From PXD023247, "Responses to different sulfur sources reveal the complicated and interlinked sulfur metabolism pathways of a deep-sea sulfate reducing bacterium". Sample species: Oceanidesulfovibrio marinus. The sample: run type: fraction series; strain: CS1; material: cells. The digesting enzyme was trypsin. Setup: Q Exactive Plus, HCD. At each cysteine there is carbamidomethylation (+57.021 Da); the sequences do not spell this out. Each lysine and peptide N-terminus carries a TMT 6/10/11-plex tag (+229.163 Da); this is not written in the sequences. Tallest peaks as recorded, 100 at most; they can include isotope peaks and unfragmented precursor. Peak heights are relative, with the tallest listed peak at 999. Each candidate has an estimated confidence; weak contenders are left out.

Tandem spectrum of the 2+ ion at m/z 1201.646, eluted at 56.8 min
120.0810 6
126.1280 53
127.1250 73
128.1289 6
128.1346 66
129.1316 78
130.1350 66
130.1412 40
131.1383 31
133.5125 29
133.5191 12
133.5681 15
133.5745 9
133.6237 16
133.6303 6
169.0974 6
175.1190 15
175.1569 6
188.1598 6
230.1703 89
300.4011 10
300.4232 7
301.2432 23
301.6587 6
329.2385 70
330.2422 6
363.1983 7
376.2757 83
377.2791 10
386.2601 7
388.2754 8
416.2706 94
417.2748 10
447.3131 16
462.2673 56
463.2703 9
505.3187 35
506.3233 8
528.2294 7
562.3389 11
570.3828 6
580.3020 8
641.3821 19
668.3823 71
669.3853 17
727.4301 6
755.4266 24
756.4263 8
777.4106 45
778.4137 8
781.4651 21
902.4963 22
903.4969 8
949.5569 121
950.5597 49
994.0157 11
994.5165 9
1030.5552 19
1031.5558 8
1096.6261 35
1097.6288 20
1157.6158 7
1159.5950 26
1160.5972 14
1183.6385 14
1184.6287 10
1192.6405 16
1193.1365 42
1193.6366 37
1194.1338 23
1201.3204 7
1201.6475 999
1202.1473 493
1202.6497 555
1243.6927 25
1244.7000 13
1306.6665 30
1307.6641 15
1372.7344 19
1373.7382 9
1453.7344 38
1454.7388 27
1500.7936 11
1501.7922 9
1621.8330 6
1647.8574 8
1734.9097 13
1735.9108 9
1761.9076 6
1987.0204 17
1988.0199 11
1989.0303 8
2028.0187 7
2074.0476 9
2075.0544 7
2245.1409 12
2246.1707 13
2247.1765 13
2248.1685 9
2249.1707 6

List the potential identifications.
VSPQNFQEFFPAIYEK (near certain)

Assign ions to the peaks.
  120.0810 immonium F
  126.1280 tag reporter
  127.1250 tag reporter
  128.1289 tag reporter
  128.1346 tag reporter
  129.1316 tag reporter
  130.1350 tag reporter
  130.1412 tag reporter
  131.1383 tag reporter
  169.0974 PA internal
  230.1703 whole tag
  301.2432 a1
  329.2385 b1
  330.2422 b1 M+1
  376.2757 y1
  377.2791 y1 M+1
  388.2754 a2
  416.2706 b2
  417.2748 b2 M+1
  505.3187 y2
  506.3233 y2 M+1
  641.3821 b4
  668.3823 y3
  669.3853 y3 M+1
  727.4301 a5
  755.4266 b5
  756.4263 b5 M+1
  781.4651 y4
  902.4963 b6
  903.4969 b6 M+1
  949.5569 y6
  950.5597 y6 M+1
  994.0157 y14(2+)
  994.5165 y14(2+) M+1
  1030.5552 b7
  1031.5558 b7 M+1
  1096.6261 y7
  1097.6288 y7 M+1
  1159.5950 b8
  1160.5972 b8 M+1
  1192.6405 prec-18(2+)
  1193.1365 prec-17(2+)
  1193.6366 prec-17(2+) M+1
  1194.1338 prec-17(2+) M+2
  1201.6475 prec(2+)
  1202.1473 prec(2+) M+1
  1202.6497 prec(2+) M+2
  1243.6927 y8
  1244.7000 y8 M+1
  1306.6665 b9
  1307.6641 b9 M+1
  1372.7344 y9
  1373.7382 y9 M+1
  1453.7344 b10
  1454.7388 b10 M+1
  1500.7936 y10
  1501.7922 y10 M+1
  1621.8330 b12
  1647.8574 y11
  1734.9097 b13
  1735.9108 b13 M+1
  1761.9076 y12
  1987.0204 y14
  1988.0199 y14 M+1
  1989.0303 y14 M+2
  2074.0476 y15
  2075.0544 y15 M+1

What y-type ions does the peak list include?
y1, y2, y3, y4, y6, y7, y8, y9, y10, y11, y12, y14 and y15.

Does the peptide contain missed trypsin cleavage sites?
No missed cleavages.